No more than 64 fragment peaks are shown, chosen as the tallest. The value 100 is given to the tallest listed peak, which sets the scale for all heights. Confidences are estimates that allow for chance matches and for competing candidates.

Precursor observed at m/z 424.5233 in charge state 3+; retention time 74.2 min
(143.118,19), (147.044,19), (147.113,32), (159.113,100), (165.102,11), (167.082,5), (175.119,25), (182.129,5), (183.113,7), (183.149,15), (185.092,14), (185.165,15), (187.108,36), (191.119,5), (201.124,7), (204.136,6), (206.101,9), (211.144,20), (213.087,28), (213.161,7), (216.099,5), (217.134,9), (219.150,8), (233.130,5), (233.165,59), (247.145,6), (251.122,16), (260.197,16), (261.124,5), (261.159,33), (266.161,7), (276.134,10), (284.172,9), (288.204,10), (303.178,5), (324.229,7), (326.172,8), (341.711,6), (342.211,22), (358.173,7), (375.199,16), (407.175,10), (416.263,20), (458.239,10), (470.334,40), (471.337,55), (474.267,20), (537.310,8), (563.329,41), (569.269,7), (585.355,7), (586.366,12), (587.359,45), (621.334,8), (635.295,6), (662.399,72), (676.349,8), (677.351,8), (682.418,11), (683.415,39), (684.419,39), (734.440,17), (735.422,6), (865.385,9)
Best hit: MFQMFESSHK
Reliability: very likely
Modified residues: none
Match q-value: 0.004
Neutral mass: 1270.548 Da
Order not fixed by the main ion series: M1-Q3, M4-E6
Fragment assignments: y1 147.113, y2 284.172, y4 458.239, y7 865.385, b3 407.175, y2-H2O 266.161, y5-H2O 569.269, a2 251.122

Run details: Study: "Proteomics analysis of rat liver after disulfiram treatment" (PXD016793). The sample under study is from Rattus norvegicus. Sample conditions: strain: Sprague-Dawley; material: liver; treatment: disulfiram; dose: 100 mg/kg body weight; medium: standard diet; time: 12 weeks. For digestion, trypsin was used. Instrument and fragmentation method: Q Exactive, HCD.